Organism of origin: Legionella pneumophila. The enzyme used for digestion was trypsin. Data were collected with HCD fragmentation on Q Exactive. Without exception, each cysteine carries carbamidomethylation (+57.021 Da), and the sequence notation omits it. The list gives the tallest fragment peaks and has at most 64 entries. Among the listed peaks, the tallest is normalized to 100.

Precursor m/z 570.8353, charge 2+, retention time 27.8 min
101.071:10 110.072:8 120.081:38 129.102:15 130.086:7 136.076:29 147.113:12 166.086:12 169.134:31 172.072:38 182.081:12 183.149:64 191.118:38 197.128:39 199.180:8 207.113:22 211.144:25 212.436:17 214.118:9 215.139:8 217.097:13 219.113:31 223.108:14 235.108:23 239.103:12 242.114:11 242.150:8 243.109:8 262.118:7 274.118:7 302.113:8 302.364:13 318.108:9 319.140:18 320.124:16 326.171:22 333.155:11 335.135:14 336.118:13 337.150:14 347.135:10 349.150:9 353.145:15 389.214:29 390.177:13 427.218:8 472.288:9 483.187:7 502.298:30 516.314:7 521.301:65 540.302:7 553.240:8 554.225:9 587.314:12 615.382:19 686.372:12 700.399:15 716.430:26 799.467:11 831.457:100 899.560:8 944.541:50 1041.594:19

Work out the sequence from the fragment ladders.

With a charge of 2+, the precursor at m/z 570.8353 amounts to 1139.656 Da as a neutral molecule.

Here is the y series, read from the C-terminus and starting from water plus a proton (19.018):
y1 147.113: +128.095 = K
y(n) 389.214: +242.101 = a gap consistent with N + Q
y(n) 502.298: +113.084 = L/I
y(n) 615.382: +113.084 = L/I
y(n) 716.430: +101.048 = T
y(n) 831.457: +115.027 = D
y(n) 944.541: +113.084 = L/I
y(n) 1041.594: +97.053 = P
Gap between the last y ion and the whole peptide (MH+): 99.07 = V

These steps get as far as VPLDTLL[242.101 Da]K, leaving the gaps open. Mass does not tell L from I, so L stands for either.

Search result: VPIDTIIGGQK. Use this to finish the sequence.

242.101 = GGQ (calculated 242.102)
The peptide's calculated mass is 1139.655 Da.

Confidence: 99%
Fragment assignments:
101.071 → imm. Q
129.102 → y1-H2O
130.086 → y1-NH3
147.113 → y1
169.134 → a2
197.128 → b2
243.109 → int GGQ
326.171 → int PID
389.214 → y4
427.218 → int PIDT
502.298 → y5
521.301 → y10++
540.302 → int PIDTI
615.382 → y6
716.430 → y7
831.457 → y8
944.541 → y9
1041.594 → y10